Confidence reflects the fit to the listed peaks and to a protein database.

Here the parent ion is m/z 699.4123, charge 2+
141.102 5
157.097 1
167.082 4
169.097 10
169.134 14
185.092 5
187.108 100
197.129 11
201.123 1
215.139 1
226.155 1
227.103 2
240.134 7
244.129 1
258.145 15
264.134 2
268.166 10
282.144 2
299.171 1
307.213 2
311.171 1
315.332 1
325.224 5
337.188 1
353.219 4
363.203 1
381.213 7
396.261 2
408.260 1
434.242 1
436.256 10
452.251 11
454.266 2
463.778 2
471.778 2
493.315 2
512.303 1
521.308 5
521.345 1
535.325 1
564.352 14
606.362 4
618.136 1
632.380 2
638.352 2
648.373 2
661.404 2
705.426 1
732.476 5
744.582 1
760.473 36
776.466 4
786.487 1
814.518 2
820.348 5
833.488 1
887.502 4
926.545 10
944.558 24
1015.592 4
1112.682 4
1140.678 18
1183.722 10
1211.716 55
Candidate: KPVPAAPVPSPVAPA (0.99)
Monoisotopic mass: 1396.8078 Da; Cleavages seen: 10 of 14; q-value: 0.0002; From protein: Jupiter microtubule associated homolog 1 (Jpt1, P97825); Location: 122-136; Neutral mass: 1396.810 Da
What each peak is: 157.097 [internal-PS-CO] | 167.082 [internal-PS-H2O] | 169.097 [y2-H2O] | 169.134 [internal-PV-CO] | 185.092 [internal-PS] | 187.108 [y2] | 197.129 [internal-PV] | 226.155 [b2] | 240.134 [y3-H2O] | 258.145 [y3] | 264.134 [internal-PSP-H2O] | 268.166 [internal-VPA] | 282.144 [internal-PSP] | 307.213 [b3-H2O] | 325.224 [b3] | 337.188 [internal-PAAP] | 381.213 [internal-PVPS] | 436.256 [internal-PVPAA] | 452.251 [internal-PSPVA] | 454.266 [y5] | 463.778 [b10-H2O^2] | 493.315 [b5] | 512.303 [b11-H2O^2] | 521.308 [b11^2] | 564.352 [b6] | 606.362 [b13^2] | 638.352 [y7] | 661.404 [b7] | 732.476 [a8] | 760.473 [b8] | 887.502 [y10-H2O] | 926.545 [b10-H2O] | 944.558 [b10] | 1112.682 [a12] | 1140.678 [b12] | 1183.722 [a13] | 1211.716 [b13]

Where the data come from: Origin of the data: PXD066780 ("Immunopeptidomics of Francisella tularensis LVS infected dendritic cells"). The workflow contained no protease digestion step. Instrument of acquisition: Q Exactive.